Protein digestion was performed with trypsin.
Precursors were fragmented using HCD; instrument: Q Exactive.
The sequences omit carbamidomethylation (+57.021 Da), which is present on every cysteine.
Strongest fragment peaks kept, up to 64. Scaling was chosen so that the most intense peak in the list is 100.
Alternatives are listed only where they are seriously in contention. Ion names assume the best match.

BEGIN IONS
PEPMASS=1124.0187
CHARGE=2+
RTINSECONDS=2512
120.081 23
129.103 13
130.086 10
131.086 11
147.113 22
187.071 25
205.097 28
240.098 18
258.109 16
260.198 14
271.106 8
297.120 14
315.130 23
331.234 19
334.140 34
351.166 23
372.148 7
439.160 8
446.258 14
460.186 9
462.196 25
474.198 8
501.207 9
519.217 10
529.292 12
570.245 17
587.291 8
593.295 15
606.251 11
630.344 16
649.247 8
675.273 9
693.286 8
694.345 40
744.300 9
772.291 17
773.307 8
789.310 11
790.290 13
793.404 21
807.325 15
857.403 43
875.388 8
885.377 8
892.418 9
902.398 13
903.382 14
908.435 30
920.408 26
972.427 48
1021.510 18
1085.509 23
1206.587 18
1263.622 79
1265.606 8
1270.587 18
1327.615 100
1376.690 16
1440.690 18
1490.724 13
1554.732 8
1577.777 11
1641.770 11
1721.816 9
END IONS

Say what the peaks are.
- imm(F), 120.081
- y1-H2O, 129.103
- y1-NH3, 130.086
- y1, 147.113
- int(GE), 187.071
- b2, 205.097
- int(EQ-H2O), 240.098
- int(EQ), 258.109
- y2, 260.198
- int(GEQ-H2O), 297.120
- int(GEQ), 315.130
- y3, 331.234
- b3, 334.140
- int(GEQG), 372.148
- y4, 446.258
- b4, 462.196
- b5-H2O, 501.207
- b5, 519.217
- y5-CH4SO, 529.292
- y5, 593.295
- b6, 606.251
- y6-CH4SO, 630.344
- b7-H2O, 675.273
- b7, 693.286
- y6, 694.345
- b8-H2O, 789.310
- b8-NH3, 790.290
- y7-CH4SO, 793.404
- b8, 807.325
- y7, 857.403
- a9, 892.418
- b9-H2O, 902.398
- b9-NH3, 903.382
- y8-CH4SO, 908.435
- b9, 920.408
- y8, 972.427
- y9-CH4SO, 1021.510
- y9, 1085.509
- y12-CH4SO, 1263.622
- y11, 1270.587
- y12, 1327.615
- y13, 1440.690
- y14, 1554.732
- y15-CH4SO, 1577.777
- y15, 1641.770

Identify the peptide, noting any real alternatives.
FGEQGSSNIGGQIDYTM(ox)DALK (99%)

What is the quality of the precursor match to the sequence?
The mass error is +3.0 ppm, as the calculated m/z is 1124.0153.

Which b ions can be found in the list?
b2, b3, b4, b5, b6, b7, b8 and b9.

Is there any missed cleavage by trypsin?
There are none.

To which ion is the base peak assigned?
The m/z 1327.615 peak is y12, meaning the last 12 residues (GGQIDYTMDALK), charge 1+.